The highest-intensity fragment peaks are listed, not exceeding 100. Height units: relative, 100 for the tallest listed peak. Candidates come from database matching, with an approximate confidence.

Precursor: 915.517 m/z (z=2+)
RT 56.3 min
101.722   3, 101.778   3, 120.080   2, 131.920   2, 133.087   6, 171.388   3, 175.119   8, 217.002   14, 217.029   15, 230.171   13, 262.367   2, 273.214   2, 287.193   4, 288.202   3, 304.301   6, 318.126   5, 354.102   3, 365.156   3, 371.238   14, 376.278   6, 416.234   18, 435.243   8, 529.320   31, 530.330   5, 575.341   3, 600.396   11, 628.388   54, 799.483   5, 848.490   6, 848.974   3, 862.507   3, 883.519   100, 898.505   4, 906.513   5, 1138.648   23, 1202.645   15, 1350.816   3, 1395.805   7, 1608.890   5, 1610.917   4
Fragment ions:
175.119	y1
288.202	y2
435.243	y3
1202.645	y10
287.193	b1
416.234	b2
529.320	b3
628.388	b4
1395.805	b11
371.238	y3-CH4SO
1138.648	y10-CH4SO
600.396	a4
883.519	precursor-CH4SO^2
906.513	precursor-H2O^2
230.171	tag ion
Peptide call: [+229.1629]-GELVPLETVLDM[+15.9949]LR [very strong, 99%]
Molecular formula: C78[13C]4H141N18[15N]O25S
Theoretical neutral mass: 1829.0171 Da
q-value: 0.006

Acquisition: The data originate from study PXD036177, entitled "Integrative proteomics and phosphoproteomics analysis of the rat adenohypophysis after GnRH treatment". The sample analysed here came from Rattus norvegicus. Sample conditions: material: adenohypophysis; multiplexed conditions: negative control and GnRH (gonadorelin) treated. Protein cleavage by trypsin. The peptide ions were fragmented by HCD; the mass spectrometer was Q Exactive HF.